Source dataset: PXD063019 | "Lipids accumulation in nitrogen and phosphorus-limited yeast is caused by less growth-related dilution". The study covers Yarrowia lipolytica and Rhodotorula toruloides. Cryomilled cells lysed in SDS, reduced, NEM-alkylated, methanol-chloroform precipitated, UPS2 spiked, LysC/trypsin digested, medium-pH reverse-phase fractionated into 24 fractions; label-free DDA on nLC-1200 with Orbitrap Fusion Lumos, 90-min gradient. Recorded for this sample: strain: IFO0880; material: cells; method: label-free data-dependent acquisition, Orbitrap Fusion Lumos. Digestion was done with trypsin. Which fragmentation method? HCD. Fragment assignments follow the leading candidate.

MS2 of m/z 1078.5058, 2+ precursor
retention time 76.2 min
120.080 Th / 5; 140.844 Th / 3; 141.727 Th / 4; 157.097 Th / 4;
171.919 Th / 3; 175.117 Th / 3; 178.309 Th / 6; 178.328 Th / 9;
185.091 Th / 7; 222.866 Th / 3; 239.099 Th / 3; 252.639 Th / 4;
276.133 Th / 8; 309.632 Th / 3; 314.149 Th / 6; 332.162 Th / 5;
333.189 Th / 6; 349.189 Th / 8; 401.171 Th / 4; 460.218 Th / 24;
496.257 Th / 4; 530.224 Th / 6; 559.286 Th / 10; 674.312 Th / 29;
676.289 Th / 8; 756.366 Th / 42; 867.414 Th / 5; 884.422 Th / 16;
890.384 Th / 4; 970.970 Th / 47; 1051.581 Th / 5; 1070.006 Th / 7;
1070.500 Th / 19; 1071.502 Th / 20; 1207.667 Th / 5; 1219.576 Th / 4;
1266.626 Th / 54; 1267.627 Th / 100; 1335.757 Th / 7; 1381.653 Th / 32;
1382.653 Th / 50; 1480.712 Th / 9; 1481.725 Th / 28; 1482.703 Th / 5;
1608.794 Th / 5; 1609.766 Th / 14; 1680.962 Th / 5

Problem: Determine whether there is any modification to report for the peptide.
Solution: No modification to report.

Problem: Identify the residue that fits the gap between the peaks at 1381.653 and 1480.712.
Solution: Here the gap is 99.059, a match for valine (V) with its residue mass of 99.068.

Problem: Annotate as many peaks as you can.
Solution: 120.08 = Imm-F; 157.10 = internal PS-CO; 175.12 = y1; 185.09 = internal PS; 276.13 = internal FQ; 314.15 = internal PSF-H2O; 332.16 = internal PSF; 333.19 = y3; 401.17 = b4; 460.22 = internal PSFQ; 496.26 = y4; 530.22 = b5-H2O; 559.29 = internal PSFQV; 674.31 = internal PSFQVD; 676.29 = b6; 756.37 = y6; 867.41 = y7-NH3; 884.42 = y7; 890.38 = b8; 1070.01 = prec-NH3 2+; 1070.50 = y8; 1071.50 = y8 13C; 1266.63 = y10; 1381.65 = y11; 1382.65 = b12-H2O; 1480.71 = y12; 1608.79 = y13

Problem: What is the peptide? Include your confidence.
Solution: SEPSFQVDPVWQPYYSAR
Conf.: 99%

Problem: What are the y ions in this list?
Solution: y1, y3, y4, y6, y7, y8, y10, y11, y12 and y13.

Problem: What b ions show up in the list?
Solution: b4, b6 and b8.

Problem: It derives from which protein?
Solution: BY PROTMAP: gi|472585705|gb|EMS23256.1| sphingomyelin phosphodiesterase [Rhodosporidium toruloides NP11] gi|647400608|emb|CDR46236.1| RHTO0S12e01882g1_1 [Rhodosporidium toruloides] (FGENESH: predicted gene_14.176, A0A0K3CQL2, Rhodotorula toruloides), residues 566 to 583 (shared; other genes: 1).

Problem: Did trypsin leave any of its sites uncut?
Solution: The peptide contains none.